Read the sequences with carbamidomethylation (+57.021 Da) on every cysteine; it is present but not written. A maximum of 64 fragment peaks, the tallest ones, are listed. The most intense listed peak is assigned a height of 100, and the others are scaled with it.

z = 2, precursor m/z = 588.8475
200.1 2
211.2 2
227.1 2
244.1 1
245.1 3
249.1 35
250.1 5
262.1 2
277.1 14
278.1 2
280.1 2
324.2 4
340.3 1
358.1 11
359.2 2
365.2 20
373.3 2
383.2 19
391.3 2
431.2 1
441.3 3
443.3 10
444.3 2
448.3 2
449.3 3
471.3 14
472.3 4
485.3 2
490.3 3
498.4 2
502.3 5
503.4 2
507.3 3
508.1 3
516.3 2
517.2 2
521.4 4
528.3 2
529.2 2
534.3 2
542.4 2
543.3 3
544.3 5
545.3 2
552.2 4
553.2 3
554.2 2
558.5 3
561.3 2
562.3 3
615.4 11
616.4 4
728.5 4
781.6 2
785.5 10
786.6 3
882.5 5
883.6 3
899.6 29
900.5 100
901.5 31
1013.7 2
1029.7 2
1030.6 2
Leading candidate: YIN[Deamidated]GLIELIK
Estimated confidence: very likely, 95%
Formula: C56H93N11O16 | Error: +0.2 ppm | Backbone bonds with an ion: 6 of 9 | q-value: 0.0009 | Source protein: Vacuolar protein sorting-associated protein 35 (VPS35, P34110) | Precursor neutral mass: 1175.680 Da | Order taken from the database: Y1-I2, L8-K10
Annotated peaks: 373.3 = y3, 502.3 = y4, 615.4 = y5, 728.5 = y6, 365.2 = y6(2+), 785.5 = y7, 900.5 = y8, 277.1 = b2, 449.3 = b4, 562.3 = b5, 485.3 = y4-NH3, 882.5 = y8-H2O, 544.3 = b5-H2O, 899.6 = b8-H2O, 249.1 = a2, 534.3 = a5, 503.4 = y4+i, 616.4 = y5+i, 786.6 = y7+i, 901.5 = y8+i

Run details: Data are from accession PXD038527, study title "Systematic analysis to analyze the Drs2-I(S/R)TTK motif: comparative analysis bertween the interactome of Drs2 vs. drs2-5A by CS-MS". Organism(s): Saccharomyces cerevisiae. Recorded for this sample: material: cells; treatment: DSSO crosslinking 2.5 mM; extract: GFP-Trap pull-down. Digestion of the proteins employed trypsin. Instrument = LTQ Orbitrap Velos; fragmentation = CID. Expect fragment mass errors of up to 0.5 m/z.